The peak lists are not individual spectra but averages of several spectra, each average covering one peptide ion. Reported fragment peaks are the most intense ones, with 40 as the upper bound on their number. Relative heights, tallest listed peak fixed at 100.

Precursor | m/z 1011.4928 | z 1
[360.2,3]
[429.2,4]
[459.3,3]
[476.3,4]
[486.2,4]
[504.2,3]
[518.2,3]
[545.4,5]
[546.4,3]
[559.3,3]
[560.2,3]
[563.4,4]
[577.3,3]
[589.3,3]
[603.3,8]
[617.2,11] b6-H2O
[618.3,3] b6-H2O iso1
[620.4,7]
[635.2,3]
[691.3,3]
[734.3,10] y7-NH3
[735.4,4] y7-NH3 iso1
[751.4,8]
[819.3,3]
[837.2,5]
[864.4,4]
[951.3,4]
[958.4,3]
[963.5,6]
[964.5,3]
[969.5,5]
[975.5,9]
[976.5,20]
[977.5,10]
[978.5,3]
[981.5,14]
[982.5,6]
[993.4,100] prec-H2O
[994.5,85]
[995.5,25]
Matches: {"FIMGSVSDR": 0.99}
Taxon: Escherichia coli | Stretches of unproven order: F1-R9

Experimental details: Organism of origin: Escherichia coli. The experiment used CID for fragmentation. Fragment tolerance: 0.5 m/z.